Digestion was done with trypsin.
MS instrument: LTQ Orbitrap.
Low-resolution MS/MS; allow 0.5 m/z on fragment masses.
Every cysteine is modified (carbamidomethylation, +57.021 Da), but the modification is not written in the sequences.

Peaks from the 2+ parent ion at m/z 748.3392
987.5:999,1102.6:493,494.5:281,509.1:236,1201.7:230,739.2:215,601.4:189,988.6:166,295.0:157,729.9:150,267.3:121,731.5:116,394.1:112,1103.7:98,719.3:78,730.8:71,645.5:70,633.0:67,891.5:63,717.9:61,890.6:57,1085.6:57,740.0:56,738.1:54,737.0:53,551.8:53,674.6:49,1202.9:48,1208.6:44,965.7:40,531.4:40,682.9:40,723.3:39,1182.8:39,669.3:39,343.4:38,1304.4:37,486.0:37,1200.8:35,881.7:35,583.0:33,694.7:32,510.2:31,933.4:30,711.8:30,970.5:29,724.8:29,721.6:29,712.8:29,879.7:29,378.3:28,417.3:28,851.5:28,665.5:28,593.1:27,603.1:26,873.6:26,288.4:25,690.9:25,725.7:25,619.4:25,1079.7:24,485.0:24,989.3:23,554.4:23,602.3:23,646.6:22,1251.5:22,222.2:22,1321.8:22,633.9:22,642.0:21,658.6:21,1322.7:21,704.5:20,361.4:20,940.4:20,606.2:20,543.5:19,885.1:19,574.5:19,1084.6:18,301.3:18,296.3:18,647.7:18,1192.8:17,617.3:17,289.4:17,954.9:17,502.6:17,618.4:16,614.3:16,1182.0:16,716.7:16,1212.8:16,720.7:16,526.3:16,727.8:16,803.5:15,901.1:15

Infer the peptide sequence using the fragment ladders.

Precursor m/z 748.3392, charge 2+, neutral mass 1494.664 Da.

We read the y series from the C-terminus, starting from water plus a proton (19.018):
y2 288.4: +269.4 = a gap, perhaps L/I + R
y3 417.3: +128.9 = E
y4 531.4: +114.1 = N
y5 645.5: +114.1 = N
y7 890.6: +245.1 = a gap, perhaps M + N
y8 987.5: +96.9 = P
y9 1102.6: +115.1 = D
y10 1201.7: +99.1 = V
Going from the last y ion to the whole peptide (MH+): 294.0 = a gap, perhaps F + F, or F + M(+15.99), or M + Y, or M(+15.99) + M(+15.99)

The b-ion series, read from the N-terminus, with a start of 1.007 (one proton):
b2 295.0: +294.0 = a gap, perhaps F + F, or F + M(+15.99), or M + Y, or M(+15.99) + M(+15.99)
b3 394.1: +99.1 = V
b4 509.1: +115.0 = D
b? 851.5: +342.4 = a gap, perhaps R + W
b? 1079.7: +228.2 = a gap, perhaps D + L/I, or E + V, or M + P, or N + N
b? 1208.6: +128.9 = E
b? 1321.8: +113.2 = L/I
What is left from the last b ion to MH+ less water: 155.9 = R

From these steps alone: [294.0 Da]VDP[245.1 Da]NNELR. Leu and Ile weigh the same, so both are written L.

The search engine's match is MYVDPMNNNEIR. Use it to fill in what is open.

MY accounts for the 294.0 gap (calc. 294.104).
MN accounts for the 245.1 gap (calc. 245.083).
Peptide mass: 1494.660 Da (calculated).

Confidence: 99%
Peak annotations: y2 +IR (288.4), y3 +E (417.3), y4 +N (531.4), y5 +N (645.5), y7 +MN (890.6), y8 +P (987.5), y8^2 (494.5), y9 +D (1102.6), y10 +V (1201.7), y10^2 (601.4), b2 +MY (295.0), b3 +V (394.1), b4 +D (509.1), b7 +PMN (851.5), b9 +NN (1079.7), b10 +E (1208.6), b11 +I (1321.8), y8-NH3 (970.5), y9-NH3 (1085.6), b6-H2O (719.3), a2 (267.3), p-H2O^2 (739.2), b4 M+1 (510.2), y5 M+1 (646.6), y8 M+1 (988.6), y9 M+1 (1103.7), b11 M+1 (1322.7)